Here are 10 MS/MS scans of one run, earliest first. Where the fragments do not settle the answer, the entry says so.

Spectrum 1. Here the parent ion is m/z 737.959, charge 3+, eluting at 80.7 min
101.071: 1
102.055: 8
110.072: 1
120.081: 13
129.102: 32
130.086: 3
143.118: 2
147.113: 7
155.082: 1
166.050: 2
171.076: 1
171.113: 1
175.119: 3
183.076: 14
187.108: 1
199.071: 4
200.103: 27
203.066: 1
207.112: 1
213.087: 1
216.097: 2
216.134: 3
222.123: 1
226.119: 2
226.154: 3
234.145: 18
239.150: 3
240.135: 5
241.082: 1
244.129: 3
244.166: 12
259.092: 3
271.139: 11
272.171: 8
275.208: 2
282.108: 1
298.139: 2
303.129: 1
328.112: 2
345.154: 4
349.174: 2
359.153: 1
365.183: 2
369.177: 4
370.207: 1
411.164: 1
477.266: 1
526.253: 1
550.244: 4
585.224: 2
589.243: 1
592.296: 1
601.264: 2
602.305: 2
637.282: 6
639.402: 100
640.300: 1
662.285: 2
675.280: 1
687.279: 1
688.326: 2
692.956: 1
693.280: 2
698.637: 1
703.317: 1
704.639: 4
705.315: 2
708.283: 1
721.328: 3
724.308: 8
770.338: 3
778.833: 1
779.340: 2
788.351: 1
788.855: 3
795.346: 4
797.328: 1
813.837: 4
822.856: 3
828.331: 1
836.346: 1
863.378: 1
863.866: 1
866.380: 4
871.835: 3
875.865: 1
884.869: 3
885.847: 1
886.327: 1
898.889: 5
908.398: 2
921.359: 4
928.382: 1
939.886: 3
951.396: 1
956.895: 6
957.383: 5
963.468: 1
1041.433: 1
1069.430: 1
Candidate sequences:
* AGFS(+79.97)PDSSKADSDAASSGGSDSK at M+1, probability 0.90
Fragment matches: 129.10 = y1-H2O, 234.15 = y2, 120.08 = Imm-F, 724.31 = y8, 147.11 = y1, 637.28 = y7, 345.15 = b4-H3PO4, 866.38 = y10, 795.35 = y9, 550.24 = y6, 884.87 = y19(2+), 216.13 = y2-H2O, 130.09 = y1-NH3, 779.34 = y17(2+) iso1, 349.17 = y3, 778.83 = y17(2+), 875.87 = y19-H2O(2+), 101.07 = a2, 836.35 = y18(2+), 303.13 = internal-ASSG

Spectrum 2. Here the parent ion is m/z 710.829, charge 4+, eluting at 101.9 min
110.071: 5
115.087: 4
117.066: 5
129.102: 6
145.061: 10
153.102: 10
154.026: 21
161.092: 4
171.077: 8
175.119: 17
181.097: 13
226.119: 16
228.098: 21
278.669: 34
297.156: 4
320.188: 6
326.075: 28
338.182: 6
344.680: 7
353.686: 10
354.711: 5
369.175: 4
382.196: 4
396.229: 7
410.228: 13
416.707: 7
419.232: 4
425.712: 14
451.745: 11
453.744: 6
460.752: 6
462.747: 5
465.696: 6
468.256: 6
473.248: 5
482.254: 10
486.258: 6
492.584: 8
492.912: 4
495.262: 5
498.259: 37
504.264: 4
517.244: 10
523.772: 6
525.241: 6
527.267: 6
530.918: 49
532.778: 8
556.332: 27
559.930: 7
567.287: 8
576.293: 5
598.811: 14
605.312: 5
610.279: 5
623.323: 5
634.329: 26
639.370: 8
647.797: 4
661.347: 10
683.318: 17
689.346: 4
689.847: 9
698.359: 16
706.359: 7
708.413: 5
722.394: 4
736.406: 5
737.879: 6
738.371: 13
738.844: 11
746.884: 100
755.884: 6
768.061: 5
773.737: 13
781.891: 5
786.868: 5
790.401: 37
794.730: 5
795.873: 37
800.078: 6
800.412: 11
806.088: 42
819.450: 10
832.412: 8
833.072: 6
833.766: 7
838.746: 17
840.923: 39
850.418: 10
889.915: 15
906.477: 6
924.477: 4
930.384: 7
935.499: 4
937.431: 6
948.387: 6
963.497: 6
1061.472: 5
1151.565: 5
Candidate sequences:
* SGT(+79.97)PPRQGSITSPQANEQSVT(+79.97)PQRR at M+1, probability 0.85
* S(+79.97)GTPPRQGSITSPQANEQSVT(+79.97)PQRR at M+1, probability 0.10
These differ only in where the modification sits.
Fragment matches (top candidate): 746.88 = y13-H3PO4(2+), 530.92 = y13(3+), 840.92 = y15-H3PO4(2+), 795.87 = y13(2+), 790.40 = y14-H3PO4(2+), 278.67 = y4(2+), 326.08 = b3, 556.33 = y4, 634.33 = y11-H3PO4(2+), 228.10 = b3-H3PO4, 683.32 = y11(2+), 175.12 = y1, 838.75 = y22(3+), 698.36 = y12-H3PO4(2+), 226.12 = internal-PQ, 889.92 = y15(2+), 425.71 = b9-H3PO4(2+), 598.81 = y10-H3PO4(2+), 482.25 = b10-H3PO4(2+), 145.06 = b2, 850.42 = b9-H3PO4, 353.69 = b7-H3PO4(2+), 532.78 = b11-H3PO4(2+), 639.37 = y5-H3PO4, 706.36 = b7-H3PO4, 930.38 = b9-H2O, 559.93 = y14(3+), 465.70 = b9-H2O(2+), 320.19 = y5-H3PO4(2+), 963.50 = b10-H3PO4, 948.39 = b9, 623.32 = internal-PPRQGS, 576.29 = b12-H3PO4(2+), 117.07 = a2, 1061.47 = b10, 786.87 = y13-H2O(2+), 382.20 = b8-H3PO4(2+), 297.16 = internal-PQA, 647.80 = y10(2+), 369.18 = y5(2+)

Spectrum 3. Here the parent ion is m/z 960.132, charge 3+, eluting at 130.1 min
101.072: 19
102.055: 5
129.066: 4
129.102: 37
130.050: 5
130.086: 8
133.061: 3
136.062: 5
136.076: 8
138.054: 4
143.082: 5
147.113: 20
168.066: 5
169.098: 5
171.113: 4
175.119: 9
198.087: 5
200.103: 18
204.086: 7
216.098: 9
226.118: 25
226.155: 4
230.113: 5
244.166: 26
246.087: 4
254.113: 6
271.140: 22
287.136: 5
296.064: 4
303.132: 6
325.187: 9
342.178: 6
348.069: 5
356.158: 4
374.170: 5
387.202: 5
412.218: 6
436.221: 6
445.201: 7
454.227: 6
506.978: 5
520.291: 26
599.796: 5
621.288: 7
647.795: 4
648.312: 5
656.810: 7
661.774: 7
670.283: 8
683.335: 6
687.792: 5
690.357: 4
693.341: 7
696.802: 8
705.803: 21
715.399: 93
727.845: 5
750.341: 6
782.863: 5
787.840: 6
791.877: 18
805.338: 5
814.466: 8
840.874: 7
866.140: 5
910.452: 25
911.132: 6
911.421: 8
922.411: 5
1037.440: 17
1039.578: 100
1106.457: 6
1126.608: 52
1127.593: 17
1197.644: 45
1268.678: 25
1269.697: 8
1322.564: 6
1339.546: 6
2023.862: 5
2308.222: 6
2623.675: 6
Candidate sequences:
* GAS(+79.97)PNRSTSVSSQAAQAASPQVPATTTPK at M+1, probability 0.55
* GASPNRS(+79.97)TSVSSQAAQAASPQVPATTTPK at M+1, probability 0.15
* GASPNRST(+79.97)SVSSQAAQAASPQVPATTTPK at M+1, probability 0.10
* GASPNRSTS(+79.97)VSSQAAQAASPQVPATTTPK at M+1, probability 0.10
These differ only in where the modification sits.
Fragment matches (top candidate): 1039.58 = y10, 715.40 = y7, 1126.61 = y11, 1197.64 = y12, 129.10 = y1-H2O, 520.29 = y10(2+), 244.17 = y2, 1268.68 = y13, 226.12 = internal-PQ, 271.14 = internal-QAA, 705.80 = b14(2+), 147.11 = y1, 101.07 = a2, 791.88 = b17-H3PO4(2+), 200.10 = internal-QA, 1037.44 = b10, 325.19 = internal-PQV, 216.10 = internal-SQ, 696.80 = b14-H2O(2+), 814.47 = y8, 670.28 = b13(2+), 130.09 = y1-NH3, 840.87 = b17(2+), 656.81 = b14-H3PO4(2+), 621.29 = b13-H3PO4(2+), 661.77 = b13-NH3(2+), 1106.46 = b11-H2O, 412.22 = internal-SPQV, 342.18 = internal-AAQA, 303.13 = internal-SSQ, 198.09 = b3-H3PO4, 287.14 = internal-SQA, 143.08 = internal-AA, 169.10 = internal-PA, 230.11 = internal-AAS, 690.36 = y14-NH3(2+), 129.07 = b2, 226.16 = y2-H2O, 296.06 = b3

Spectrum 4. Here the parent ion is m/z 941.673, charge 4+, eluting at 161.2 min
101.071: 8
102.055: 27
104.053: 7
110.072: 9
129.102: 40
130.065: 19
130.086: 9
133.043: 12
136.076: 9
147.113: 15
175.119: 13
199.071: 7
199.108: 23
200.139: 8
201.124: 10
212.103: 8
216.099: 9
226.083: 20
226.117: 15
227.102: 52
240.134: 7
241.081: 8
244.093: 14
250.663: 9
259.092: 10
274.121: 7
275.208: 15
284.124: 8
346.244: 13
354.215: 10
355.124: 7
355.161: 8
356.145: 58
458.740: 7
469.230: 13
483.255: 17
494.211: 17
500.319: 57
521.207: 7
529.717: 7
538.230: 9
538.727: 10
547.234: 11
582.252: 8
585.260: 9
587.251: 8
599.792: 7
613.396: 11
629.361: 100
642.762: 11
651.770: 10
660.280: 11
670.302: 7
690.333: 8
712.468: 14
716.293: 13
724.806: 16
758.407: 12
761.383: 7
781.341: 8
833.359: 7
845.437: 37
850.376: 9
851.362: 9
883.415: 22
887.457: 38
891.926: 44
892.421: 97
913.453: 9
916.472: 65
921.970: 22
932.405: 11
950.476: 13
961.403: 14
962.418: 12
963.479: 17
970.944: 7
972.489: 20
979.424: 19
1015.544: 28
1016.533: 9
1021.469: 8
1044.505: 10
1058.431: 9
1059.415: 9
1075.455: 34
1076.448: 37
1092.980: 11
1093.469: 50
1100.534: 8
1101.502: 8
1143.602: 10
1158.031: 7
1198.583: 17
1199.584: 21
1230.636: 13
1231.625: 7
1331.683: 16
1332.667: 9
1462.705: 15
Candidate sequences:
* ENENIHNQNPEELC(+57.02)TS(+79.97)PTLMTSQVASEPGEAKK at M+1, probability 0.98
Fragment matches: 629.36 = y6, 916.47 = y9, 356.15 = internal-PEE, 227.10 = internal-PE, 1093.47 = b9, 129.10 = y1-H2O, 887.46 = y17(2+), 845.44 = y8, 1076.45 = b9-NH3, 1075.46 = b9-H2O, 1015.54 = y10, 102.06 = a1, 199.11 = internal-PT, 921.97 = y18-H3PO4(2+), 972.49 = y19-H3PO4(2+), 226.08 = b2-H2O, 979.42 = b8, 494.21 = internal-HNQN, 483.26 = internal-PGEAK, 724.81 = b12(2+), 1331.68 = y13, 1462.71 = y14, 147.11 = y1, 275.21 = y2, 961.40 = b8-H2O, 244.09 = b2, 1230.64 = y12, 346.24 = y3, 469.23 = internal-PEEL, 716.29 = b12-NH3(2+), 758.41 = y7, 133.04 = Imm-C(cam), 1092.98 = y20-NH3(2+), 660.28 = b11(2+), 547.23 = b9(2+), 1143.60 = y11, 259.09 = internal-EE, 651.77 = b11-NH3(2+), 538.73 = b9-NH3(2+), 216.10 = a2, 538.23 = b9-H2O(2+), 110.07 = Imm-H, 851.36 = b7, 130.09 = y1-NH3, 781.34 = b13(2+), 1101.50 = y20(2+), 355.16 = internal-PGEA, 101.07 = Imm-Q, 587.25 = b10-NH3(2+), 284.12 = internal-EPG, 582.25 = b5-H2O, 200.14 = internal-AK, 212.10 = internal-NP, 241.08 = internal-EE-H2O, 1021.47 = y19(2+), 104.05 = Imm-M, 833.36 = b7-H2O, 1158.03 = y21(2+), 458.74 = y9(2+), 274.12 = internal-LC(+57.02), 970.94 = y18(2+), 355.12 = b3-H2O

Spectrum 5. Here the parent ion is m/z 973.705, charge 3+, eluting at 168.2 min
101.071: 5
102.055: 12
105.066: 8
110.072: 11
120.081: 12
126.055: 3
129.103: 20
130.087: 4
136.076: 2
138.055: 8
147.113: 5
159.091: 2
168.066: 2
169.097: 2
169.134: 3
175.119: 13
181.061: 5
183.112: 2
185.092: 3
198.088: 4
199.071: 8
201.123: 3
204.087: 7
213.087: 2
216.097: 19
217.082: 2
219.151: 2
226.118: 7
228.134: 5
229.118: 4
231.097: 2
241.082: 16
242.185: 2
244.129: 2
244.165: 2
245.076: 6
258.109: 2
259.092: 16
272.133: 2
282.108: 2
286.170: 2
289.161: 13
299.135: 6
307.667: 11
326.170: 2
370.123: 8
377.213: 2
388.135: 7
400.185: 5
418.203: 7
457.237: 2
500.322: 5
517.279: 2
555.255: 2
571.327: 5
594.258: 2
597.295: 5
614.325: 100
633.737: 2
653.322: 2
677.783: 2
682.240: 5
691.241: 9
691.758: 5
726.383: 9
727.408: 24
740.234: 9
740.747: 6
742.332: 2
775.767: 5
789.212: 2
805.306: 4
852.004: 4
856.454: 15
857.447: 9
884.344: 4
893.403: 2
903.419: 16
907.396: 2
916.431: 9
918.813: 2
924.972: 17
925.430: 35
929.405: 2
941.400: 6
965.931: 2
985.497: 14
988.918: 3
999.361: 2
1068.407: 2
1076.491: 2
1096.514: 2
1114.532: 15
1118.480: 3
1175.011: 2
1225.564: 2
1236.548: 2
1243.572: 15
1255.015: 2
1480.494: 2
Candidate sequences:
* SQT(+79.97)TTERDS(+79.97)DT(+79.97)DVEEEELPVENR, probability 0.35
* SQTT(+79.97)TERDS(+79.97)DT(+79.97)DVEEEELPVENR, probability 0.20
* SQTTT(+79.97)ERDS(+79.97)DT(+79.97)DVEEEELPVENR, probability 0.15
* SQT(+79.97)TT(+79.97)ERDSDT(+79.97)DVEEEELPVENR, probability 0.10
These differ only in where the modification sits.
Fragment matches (top candidate): 614.33 = y5, 727.41 = y6, 216.10 = b2, 259.09 = internal-EE, 241.08 = internal-EE-H2O, 1114.53 = y9, 1243.57 = y10, 856.45 = y7, 985.50 = y8, 289.16 = y2, 175.12 = y1, 102.06 = Imm-E, 307.67 = y5(2+), 740.23 = b12-H3PO4(2+), 370.12 = internal-EEE-H2O, 199.07 = b2-NH3, 418.20 = y3, 388.14 = internal-EEE, 299.14 = b3-H3PO4, 597.30 = y5-NH3, 400.19 = b4-H3PO4, 101.07 = Imm-Q, 229.12 = internal-VE, 198.09 = b2-H2O, 884.34 = b7, 201.12 = internal-VE-CO, 1225.56 = y10-H2O, 213.09 = internal-TE-H2O, 272.13 = y2-NH3, 1096.51 = y9-H2O, 517.28 = y4, 999.36 = b8, 789.21 = b12(2+), 1068.41 = b9-H3PO4, 918.81 = b15-H3PO4(2+), 231.10 = internal-TE, 326.17 = internal-PVE

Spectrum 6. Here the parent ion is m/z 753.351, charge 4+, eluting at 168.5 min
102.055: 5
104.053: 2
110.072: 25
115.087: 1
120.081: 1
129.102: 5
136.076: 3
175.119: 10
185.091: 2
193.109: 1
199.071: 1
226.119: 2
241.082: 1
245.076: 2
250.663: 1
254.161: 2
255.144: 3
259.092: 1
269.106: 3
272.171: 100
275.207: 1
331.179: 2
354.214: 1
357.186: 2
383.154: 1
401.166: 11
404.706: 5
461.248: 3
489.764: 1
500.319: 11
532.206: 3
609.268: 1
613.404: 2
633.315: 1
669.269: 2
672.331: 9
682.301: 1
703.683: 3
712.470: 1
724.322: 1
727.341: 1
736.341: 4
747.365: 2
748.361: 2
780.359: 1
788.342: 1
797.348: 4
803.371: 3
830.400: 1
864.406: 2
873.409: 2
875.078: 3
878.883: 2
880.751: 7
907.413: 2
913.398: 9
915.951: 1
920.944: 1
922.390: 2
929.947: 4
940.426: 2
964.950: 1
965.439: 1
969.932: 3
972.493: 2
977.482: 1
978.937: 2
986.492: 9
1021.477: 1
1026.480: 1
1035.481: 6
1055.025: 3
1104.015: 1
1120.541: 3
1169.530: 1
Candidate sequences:
* AERPRES(+79.97)LGGTETEYSLLHMPSTDPR at M+1, probability 0.99
Fragment matches: 272.17 = y2, 110.07 = Imm-H, 401.17 = internal-PSTD, 175.12 = y1, 913.40 = b24(3+), 672.33 = y6, 986.49 = b18-H3PO4(2+), 1035.48 = b18(2+), 102.06 = Imm-E, 404.71 = b7-H3PO4(2+), 797.35 = b14(2+), 736.34 = b19(3+), 929.95 = b17-H3PO4(2+), 969.93 = b17-H2O(2+), 803.37 = y7, 136.08 = Imm-Y, 461.25 = b8-H3PO4(2+), 255.14 = y2-NH3, 269.11 = internal-HM, 1120.54 = b20-H3PO4(2+), 1055.03 = b19-H3PO4(2+), 748.36 = b14-H3PO4(2+), 940.43 = y8, 978.94 = b17(2+), 357.19 = b3, 254.16 = y2-H2O, 104.05 = Imm-M, 873.41 = b16-H3PO4(2+), 185.09 = internal-PS, 878.88 = b15(2+), 922.39 = b16(2+), 1104.02 = b19(2+), 489.76 = b9-H3PO4(2+), 788.34 = b14-H2O(2+), 682.30 = b12(2+), 1169.53 = b20(2+), 1026.48 = b18-H2O(2+), 633.32 = b12-H3PO4(2+), 609.27 = b11-NH3(2+)

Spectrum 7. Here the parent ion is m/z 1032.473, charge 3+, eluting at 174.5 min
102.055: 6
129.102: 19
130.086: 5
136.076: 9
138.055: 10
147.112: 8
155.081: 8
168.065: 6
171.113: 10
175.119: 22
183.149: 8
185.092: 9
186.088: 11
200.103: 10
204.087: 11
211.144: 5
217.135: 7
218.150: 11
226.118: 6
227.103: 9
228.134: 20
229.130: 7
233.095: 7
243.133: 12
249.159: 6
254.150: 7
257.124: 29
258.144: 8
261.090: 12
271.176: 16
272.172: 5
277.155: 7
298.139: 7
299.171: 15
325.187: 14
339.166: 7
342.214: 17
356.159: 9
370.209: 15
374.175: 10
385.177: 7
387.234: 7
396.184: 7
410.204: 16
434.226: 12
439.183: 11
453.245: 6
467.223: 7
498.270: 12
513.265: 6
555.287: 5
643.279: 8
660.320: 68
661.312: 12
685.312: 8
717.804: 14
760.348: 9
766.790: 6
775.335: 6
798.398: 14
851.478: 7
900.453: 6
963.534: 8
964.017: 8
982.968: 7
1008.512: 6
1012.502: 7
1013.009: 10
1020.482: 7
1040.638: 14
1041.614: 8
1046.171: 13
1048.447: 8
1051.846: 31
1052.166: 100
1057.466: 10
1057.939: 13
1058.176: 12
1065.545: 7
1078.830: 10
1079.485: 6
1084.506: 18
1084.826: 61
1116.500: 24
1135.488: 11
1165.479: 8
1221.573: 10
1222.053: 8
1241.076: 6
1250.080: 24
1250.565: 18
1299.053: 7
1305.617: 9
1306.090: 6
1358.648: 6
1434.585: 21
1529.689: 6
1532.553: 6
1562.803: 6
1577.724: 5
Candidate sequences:
* LGGAAQGPLPEASKGDLPSDSGFS(+79.97)DPESEAK at M+1, probability 0.65
* LGGAAQGPLPEASKGDLPSDS(+79.97)GFSDPESEAK at M+1, probability 0.30
These differ only in where the modification sits.
Fragment matches (top candidate): 660.32 = y6, 257.12 = internal-AQG, 1250.08 = y25-H3PO4(2+), 1116.50 = y22-H3PO4(2+), 1434.59 = y14-H3PO4, 228.13 = b3, 129.10 = y1-H2O, 342.21 = a5, 271.18 = a4, 299.17 = b4, 370.21 = b5, 717.80 = y14-H3PO4(2+), 434.23 = y4, 498.27 = b6, 218.15 = y2, 1135.49 = y11-H3PO4, 186.09 = internal-GGA, 1221.57 = y24-H3PO4(2+), 200.10 = internal-GAA, 171.11 = b2, 147.11 = y1, 1048.45 = y10-H3PO4, 1165.48 = y22(2+), 1299.05 = y25(2+), 298.14 = internal-PEA, 102.06 = Imm-E, 775.34 = y7, 513.27 = internal-PEASK, 1532.55 = y14, 1562.80 = b17, 766.79 = y14(2+), 555.29 = b7, 130.09 = y1-NH3

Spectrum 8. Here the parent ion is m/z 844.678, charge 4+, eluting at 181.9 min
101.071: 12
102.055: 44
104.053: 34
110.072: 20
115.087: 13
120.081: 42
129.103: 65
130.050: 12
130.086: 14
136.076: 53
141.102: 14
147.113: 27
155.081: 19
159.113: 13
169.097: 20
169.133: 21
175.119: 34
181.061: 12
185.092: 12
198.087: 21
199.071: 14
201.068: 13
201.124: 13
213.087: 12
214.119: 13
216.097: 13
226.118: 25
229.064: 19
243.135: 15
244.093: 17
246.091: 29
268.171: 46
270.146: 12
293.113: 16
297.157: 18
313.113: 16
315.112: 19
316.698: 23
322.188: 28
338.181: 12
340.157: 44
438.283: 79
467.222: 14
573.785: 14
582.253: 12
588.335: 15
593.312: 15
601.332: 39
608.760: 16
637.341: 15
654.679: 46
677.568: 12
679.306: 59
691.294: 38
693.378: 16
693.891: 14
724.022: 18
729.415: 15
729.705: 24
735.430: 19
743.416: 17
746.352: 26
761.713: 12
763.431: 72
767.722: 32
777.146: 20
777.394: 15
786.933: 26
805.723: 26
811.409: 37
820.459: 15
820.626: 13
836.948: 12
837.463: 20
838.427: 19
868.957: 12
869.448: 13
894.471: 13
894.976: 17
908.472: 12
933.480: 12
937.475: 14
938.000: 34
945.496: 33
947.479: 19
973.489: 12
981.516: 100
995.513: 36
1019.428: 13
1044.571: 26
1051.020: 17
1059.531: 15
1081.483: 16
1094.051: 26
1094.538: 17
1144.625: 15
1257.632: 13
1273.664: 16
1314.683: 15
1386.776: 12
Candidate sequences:
* RAPLPPMPAS(+79.97)QSVPQDLAHIQERPASC(+57.02)IVK at M+2, probability 0.50
* RAPLPPMPAS(+79.97)Q(+0.98)SVPQDLAHIQERPASC(+57.02)IVK at M+1, probability 0.15
* RAPLPPMPASQS(+79.97)VPQDLAHIQERPASC(+57.02)IVK at M+2, probability 0.10
Fragment matches (top candidate): 981.52 = y17(2+), 438.28 = b4, 763.43 = b7, 129.10 = y1-H2O, 268.17 = b5(2+), 654.68 = y17(3+), 102.06 = Imm-E, 104.05 = Imm-M, 322.19 = internal-LAH, 147.11 = y1, 746.35 = b14-H2O(2+), 1094.05 = b20(2+), 729.71 = b20(3+), 316.70 = b6(2+), 110.07 = Imm-H, 735.43 = a7, 1081.48 = b10-NH3, 1314.68 = b13-H3PO4, 130.09 = y1-NH3, 1257.63 = y22(2+), 868.96 = y15(2+), 101.07 = Imm-Q

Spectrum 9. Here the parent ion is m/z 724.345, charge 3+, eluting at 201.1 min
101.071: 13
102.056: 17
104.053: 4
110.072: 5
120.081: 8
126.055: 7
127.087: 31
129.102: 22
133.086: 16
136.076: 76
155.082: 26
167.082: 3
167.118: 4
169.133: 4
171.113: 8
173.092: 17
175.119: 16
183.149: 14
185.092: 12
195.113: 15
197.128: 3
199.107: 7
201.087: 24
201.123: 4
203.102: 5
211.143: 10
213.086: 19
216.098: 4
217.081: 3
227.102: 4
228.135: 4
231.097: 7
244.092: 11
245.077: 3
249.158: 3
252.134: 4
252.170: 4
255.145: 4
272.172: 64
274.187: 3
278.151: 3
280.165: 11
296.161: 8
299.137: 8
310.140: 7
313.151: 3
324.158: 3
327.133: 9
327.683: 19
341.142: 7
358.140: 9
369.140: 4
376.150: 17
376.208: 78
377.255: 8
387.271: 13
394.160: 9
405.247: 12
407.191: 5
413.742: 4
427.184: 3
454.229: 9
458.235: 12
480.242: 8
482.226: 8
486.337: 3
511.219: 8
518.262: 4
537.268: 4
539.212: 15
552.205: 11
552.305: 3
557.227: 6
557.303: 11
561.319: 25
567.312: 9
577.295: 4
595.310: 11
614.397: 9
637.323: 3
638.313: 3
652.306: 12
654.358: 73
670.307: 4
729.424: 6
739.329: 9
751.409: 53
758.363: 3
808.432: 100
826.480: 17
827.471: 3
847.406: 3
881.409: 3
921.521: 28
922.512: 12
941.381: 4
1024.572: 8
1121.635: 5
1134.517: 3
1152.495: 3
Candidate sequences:
* ETYYLSDS(+79.97)PLLGPPVGEPR at M+1, probability 0.90
* ETYYLS(+79.97)DSPLLGPPVGEPR at M+1, probability 0.10
These differ only in where the modification sits.
Fragment matches (top candidate): 808.43 = y8, 376.21 = y7(2+), 136.08 = Imm-Y, 654.36 = y6, 272.17 = y2, 751.41 = y7, 127.09 = internal-GP-CO, 921.52 = y9, 155.08 = internal-GP, 327.68 = y6(2+), 213.09 = b2-H2O, 102.06 = a1, 376.15 = b3-H2O, 175.12 = y1, 539.21 = b4-H2O, 195.11 = internal-PP, 183.15 = internal-PL-CO, 652.31 = b5-H2O, 458.24 = y4, 557.30 = y5, 211.14 = internal-PL, 739.33 = b6-H2O, 394.16 = b3, 327.13 = internal-YY, 171.11 = internal-LG, 480.24 = internal-PPVGE, 299.14 = internal-YY-CO, 231.10 = b2, 199.11 = internal-EP-CO, 557.23 = b4, 203.10 = a2, 252.13 = internal-GPP, 169.13 = internal-PV-CO, 167.12 = internal-PP-CO, 255.15 = y2-NH3, 670.31 = b5, 227.10 = internal-EP, 941.38 = b8-H3PO4, 201.12 = internal-LS, 577.30 = internal-PPVGEP, 197.13 = internal-PV, 637.32 = y6-NH3

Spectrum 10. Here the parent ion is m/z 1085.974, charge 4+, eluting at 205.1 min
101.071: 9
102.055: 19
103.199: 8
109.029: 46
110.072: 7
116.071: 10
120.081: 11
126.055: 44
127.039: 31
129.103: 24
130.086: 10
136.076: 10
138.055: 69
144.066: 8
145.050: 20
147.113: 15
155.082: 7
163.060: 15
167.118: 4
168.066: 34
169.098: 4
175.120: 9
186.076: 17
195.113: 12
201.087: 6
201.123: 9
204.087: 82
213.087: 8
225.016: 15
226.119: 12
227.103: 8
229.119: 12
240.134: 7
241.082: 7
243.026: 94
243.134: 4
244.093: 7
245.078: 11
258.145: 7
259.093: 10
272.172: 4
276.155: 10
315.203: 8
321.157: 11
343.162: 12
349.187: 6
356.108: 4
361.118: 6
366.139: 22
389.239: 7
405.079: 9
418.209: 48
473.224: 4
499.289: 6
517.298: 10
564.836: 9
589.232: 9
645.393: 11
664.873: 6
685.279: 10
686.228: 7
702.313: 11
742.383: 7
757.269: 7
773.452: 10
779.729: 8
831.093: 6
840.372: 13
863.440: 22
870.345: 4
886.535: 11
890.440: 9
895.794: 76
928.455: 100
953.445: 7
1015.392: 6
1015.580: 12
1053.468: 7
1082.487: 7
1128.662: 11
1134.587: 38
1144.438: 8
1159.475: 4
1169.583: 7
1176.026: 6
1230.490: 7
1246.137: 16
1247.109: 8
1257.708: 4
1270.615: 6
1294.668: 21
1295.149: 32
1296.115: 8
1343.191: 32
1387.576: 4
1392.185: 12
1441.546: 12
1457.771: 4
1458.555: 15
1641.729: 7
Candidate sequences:
* VENMDIS(+79.97)DEEEGGAPPPGS(+79.97)PQVLEEDEAELELQKQLEK at M+2, probability 0.99
Fragment matches: 928.46 = y24(3+), 1134.59 = y19(2+), 1343.19 = y24-H3PO4(2+), 129.10 = y1-H2O, 1294.67 = y23-H3PO4(2+), 102.06 = Imm-E, 1246.14 = y22-H3PO4(2+), 147.11 = y1, 343.16 = b3, 226.12 = internal-GAP, 229.12 = b2, 1392.19 = y24(2+), 1015.58 = y8, 702.31 = b6, 1128.66 = y9, 886.54 = y7, 645.39 = y5, 130.09 = y1-NH3, 517.30 = y4, 773.45 = y6, 276.16 = y2, 589.23 = b5, 564.84 = y9(2+), 201.12 = a2, 101.07 = Imm-Q, 1144.44 = b10-H3PO4, 258.15 = y2-H2O, 244.09 = internal-EGG, 389.24 = y3, 664.87 = y11(2+), 361.12 = internal-NMD, 499.29 = y4-H2O, 349.19 = internal-PPPG, 1257.71 = y10

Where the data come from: Source organism: Homo sapiens. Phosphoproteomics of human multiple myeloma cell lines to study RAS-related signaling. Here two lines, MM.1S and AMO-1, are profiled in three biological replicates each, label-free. Sample details: health: multiple myeloma; strain: MM.1S; extract: phosphopeptide enrichment (Fe3+-IMAC). Digestion was done with trypsin. Spectra from Q Exactive Plus, fragmentation method HCD.